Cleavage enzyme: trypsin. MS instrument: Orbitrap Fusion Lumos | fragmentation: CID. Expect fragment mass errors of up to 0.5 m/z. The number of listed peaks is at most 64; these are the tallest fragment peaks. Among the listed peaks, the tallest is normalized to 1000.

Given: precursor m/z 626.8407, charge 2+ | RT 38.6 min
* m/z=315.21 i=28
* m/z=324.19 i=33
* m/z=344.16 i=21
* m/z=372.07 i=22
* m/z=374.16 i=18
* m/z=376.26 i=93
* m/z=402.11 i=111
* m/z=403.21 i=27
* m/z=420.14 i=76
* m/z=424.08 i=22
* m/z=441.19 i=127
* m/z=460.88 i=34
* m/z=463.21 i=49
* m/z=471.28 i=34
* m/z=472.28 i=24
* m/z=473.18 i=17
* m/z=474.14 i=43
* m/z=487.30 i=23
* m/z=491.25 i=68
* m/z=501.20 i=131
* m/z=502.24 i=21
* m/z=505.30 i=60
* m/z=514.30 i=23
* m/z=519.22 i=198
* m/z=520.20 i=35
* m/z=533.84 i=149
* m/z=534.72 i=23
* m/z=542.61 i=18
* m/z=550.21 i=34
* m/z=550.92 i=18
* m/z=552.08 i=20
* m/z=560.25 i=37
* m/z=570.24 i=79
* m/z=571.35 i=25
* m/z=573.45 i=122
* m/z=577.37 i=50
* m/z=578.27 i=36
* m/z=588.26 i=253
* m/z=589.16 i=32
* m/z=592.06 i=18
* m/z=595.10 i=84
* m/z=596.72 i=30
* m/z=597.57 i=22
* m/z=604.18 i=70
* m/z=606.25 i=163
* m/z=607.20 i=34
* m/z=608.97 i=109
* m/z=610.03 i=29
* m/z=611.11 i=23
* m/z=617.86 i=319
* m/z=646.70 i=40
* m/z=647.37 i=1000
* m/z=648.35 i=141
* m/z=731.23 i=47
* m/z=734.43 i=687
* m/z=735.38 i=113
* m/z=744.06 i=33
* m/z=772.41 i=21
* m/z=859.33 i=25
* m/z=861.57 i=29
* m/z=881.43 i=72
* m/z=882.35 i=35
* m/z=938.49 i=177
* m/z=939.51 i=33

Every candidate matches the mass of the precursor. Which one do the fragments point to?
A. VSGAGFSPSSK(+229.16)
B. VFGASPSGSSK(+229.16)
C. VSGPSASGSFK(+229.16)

VSGAGFSPSSK(+229.16), labeled A. b and y ions with a match: 15 for A, 6 for B and 5 for C.

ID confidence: firm, 99%
Interpreted peaks: b4 (315.21) | a5 (344.16) | b5 (372.07) | y1 (376.26) | y6(2+) (441.19) | y2 (463.21) | a6 (491.25) | b6-H2O (501.20) | b6-H2O iso1 (502.24) | b6 (519.22) | b6 iso1 (520.20) | y9(2+) (533.84) | b7-H2O (588.26) | b7-H2O iso1 (589.16) | b7 (606.25) | b7 iso1 (607.20) | prec-H2O(2+) (617.86) | y4 (647.37) | y4 iso1 (648.35) | y5 (734.43) | y5 iso1 (735.38) | b9-H2O (772.41) | b10-H2O (859.33) | y6 (881.43) | y6 iso1 (882.35) | y7 (938.49) | y7 iso1 (939.51)